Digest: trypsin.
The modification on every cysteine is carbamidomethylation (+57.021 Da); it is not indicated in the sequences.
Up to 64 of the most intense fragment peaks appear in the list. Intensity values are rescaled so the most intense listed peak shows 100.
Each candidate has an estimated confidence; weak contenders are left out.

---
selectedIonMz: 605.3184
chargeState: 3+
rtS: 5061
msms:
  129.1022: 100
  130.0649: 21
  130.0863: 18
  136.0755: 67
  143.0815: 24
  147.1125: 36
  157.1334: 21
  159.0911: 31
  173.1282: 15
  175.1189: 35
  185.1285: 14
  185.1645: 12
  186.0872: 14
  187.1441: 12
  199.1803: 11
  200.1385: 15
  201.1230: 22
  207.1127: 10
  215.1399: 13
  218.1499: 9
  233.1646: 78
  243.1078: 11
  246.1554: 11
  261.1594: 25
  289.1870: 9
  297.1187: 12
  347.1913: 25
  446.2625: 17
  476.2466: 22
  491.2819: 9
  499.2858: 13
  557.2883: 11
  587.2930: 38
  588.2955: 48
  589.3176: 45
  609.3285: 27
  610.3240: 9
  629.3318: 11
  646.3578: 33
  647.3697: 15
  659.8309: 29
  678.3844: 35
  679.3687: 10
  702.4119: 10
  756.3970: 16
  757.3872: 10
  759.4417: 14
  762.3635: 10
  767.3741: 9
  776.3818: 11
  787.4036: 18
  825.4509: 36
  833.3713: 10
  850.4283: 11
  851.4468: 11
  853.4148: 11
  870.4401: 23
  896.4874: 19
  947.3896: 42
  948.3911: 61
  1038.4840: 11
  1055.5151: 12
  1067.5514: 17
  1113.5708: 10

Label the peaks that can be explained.
y1-H2O: 129.10
y1-NH3: 130.09
immonium Y: 136.08
y1: 147.11
y3: 347.19
y4: 446.26
b4: 499.29
y5: 609.33
b5-NH3: 629.33
b5: 646.36
y6: 756.40
b6: 759.44
y7-NH3: 853.41
y7: 870.44
y9-NH3: 1038.48
y9: 1055.52

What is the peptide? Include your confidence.
KIEQFLGQNFYVAEK
Assignment confidence: high, 98%